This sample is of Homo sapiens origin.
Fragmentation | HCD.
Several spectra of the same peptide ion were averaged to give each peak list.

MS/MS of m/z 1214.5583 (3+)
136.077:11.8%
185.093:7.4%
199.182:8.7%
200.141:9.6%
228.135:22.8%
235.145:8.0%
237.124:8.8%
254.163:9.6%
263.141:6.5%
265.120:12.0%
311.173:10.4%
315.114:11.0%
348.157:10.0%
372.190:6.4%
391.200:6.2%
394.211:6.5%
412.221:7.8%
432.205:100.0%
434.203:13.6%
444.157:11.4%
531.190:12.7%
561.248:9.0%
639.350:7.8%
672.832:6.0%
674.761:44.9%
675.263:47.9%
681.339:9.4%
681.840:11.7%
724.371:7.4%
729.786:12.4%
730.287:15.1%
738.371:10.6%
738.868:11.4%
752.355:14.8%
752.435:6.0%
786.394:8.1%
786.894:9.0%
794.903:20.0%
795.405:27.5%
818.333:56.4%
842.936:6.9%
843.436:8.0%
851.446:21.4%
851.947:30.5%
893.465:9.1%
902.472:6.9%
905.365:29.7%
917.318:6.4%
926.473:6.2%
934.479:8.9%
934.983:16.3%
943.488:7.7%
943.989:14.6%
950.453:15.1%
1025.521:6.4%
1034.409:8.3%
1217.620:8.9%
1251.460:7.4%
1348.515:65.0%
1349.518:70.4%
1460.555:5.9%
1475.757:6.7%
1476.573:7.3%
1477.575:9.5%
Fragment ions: 432.205 [y3 +PRC(+57.02)]; 561.248 [y4 +E]; 818.333 [y6 +PC(+57.02)]; 905.365 [y7 +S]; 1034.409 [y8 +E]; 1251.460 [y10 +GC(+57.02)]; 1348.515 [y11 +P]; 674.761 [y11(2+)]; 1476.573 [y12 +Q]; 752.355 [b6]; 950.453 [b8 +PT]; 1217.620 [b11 +PGL]; 681.339 [b13(2+) +SG]; 794.903 [b15(2+) +IN]; 851.446 [b16(2+) +L]; 729.786 [y12-H2O(2+)]; 672.832 [b13-NH3(2+)]; 786.394 [b15-NH3(2+)]; 842.936 [b16-NH3(2+)]; 893.465 [b17-NH3(2+)]; 943.488 [b18-H2O(2+)]; 1025.521 [b19-NH3(2+)]; 199.182 [a2]; 185.093 [internal SP]; 200.141 [internal LN-CO]; 228.135 [internal LN]; 235.145 [internal YV-CO]; 237.124 [internal TY-CO]; 254.163 [internal PR]; 263.141 [internal YV]; 265.120 [internal TY]; 315.114 [internal PGC(+57.02)]; 372.190 [internal SGIN]; 391.200 [internal YVQ]; 412.221 [internal PGLSG]; 444.157 [internal PGC(+57.02)E]; 531.190 [internal PGC(+57.02)ES]; 136.077 [immonium Y]; 675.263 [y11(2+) isotope]; 681.840 [b13(2+) isotope]; 730.287 [y12-H2O(2+) isotope]; 786.894 [b15-NH3(2+) isotope]; 795.405 [b15(2+) isotope]; 843.436 [b16-NH3(2+) isotope]; 851.947 [b16(2+) isotope]; 943.989 [b18-H2O(2+) isotope]; 1349.518 [y11 isotope]; 1477.575 [y12 isotope]
Peptide: LLNNC(+57.02)HPTPGLSGINLTTYVQPGC(+57.02)ESPC(+57.02)EPRC(+57.02) (confidence 90%)
Modifications: carbamidomethylation on C5, carbamidomethylation on C24, carbamidomethylation on C28 and carbamidomethylation on C32
Molecular formula: C152H241N45O51S4
Calculated monoisotopic mass: 3640.6531 Da
Bonds covered: 14 of 31